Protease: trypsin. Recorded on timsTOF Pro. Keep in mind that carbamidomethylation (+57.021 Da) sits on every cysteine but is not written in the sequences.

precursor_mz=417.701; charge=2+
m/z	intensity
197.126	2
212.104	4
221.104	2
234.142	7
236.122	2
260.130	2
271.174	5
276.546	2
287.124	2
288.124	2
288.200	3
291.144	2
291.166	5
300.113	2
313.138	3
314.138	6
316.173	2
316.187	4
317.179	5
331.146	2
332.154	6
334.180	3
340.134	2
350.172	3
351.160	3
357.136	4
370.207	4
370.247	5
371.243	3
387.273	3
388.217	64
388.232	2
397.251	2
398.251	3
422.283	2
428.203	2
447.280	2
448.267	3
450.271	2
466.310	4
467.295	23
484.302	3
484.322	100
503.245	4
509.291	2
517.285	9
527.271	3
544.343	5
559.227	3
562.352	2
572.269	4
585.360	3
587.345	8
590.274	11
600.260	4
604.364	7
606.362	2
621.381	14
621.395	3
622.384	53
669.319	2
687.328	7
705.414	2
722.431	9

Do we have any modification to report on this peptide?
Modifications to report: none.

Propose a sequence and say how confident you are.
- FPSDPGSK (99%)

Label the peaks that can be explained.
234.142,y2
291.166,y3
388.217,y4
503.245,y5
590.274,y6
687.328,y7
332.154,b3
370.207,y4-H2O
572.269,y6-H2O
287.124,y6-NH3(2+)
669.319,y7-H2O
357.136,int(SDPG)

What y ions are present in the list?
y2, y3, y4, y5, y6 and y7.

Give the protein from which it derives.
Zona pellucida sperm-binding protein 4 (zp2.3, A0A8C7Q282, Oncorhynchus mykiss), residues 156 to 163; number of other genes with the same peptide: 3.

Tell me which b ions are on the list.
b3.